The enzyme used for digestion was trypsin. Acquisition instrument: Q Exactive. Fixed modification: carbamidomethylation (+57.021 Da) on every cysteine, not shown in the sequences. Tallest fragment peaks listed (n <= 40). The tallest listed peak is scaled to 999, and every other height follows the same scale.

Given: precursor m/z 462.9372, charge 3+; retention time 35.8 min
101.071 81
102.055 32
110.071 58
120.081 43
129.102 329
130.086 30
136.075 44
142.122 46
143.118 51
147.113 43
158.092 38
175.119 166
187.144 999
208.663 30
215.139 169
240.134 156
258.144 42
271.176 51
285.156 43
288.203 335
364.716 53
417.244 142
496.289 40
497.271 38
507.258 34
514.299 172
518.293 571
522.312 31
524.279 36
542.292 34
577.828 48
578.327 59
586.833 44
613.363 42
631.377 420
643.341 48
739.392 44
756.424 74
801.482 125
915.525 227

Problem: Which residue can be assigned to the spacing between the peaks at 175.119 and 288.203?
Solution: gap=113.084; residue=leucine or isoleucine (L/I); residue mass=113.084

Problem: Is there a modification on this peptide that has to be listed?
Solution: Negative.

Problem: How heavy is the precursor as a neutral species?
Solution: A neutral mass of 1385.790 Da follows from (m/z − 1.00728) × 3.

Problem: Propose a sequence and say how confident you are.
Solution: TIEKNGLLTELR (99%)

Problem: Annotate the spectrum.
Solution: E immonium at 102.055; y1-NH3 at 158.092; y1 at 175.119; a2 at 187.144; b2 at 215.139; int(EK-H2O) at 240.134; int(EK) at 258.144; y2-NH3 at 271.176; int(NGL) at 285.156; y2 at 288.203; y3 at 417.244; y4 at 518.293; y9++ at 522.312; y10-H2O++ at 577.828; y10-H2O++ 13C at 578.327; y10++ at 586.833; y5-H2O at 613.363; y5 at 631.377; b6 at 643.341; b7-NH3 at 739.392; b7 at 756.424; y7 at 801.482; y8 at 915.525

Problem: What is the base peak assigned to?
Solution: The peak at m/z 187.144 is the ion a2, which here means the first 2 residues (TI), charge 1+, minus CO.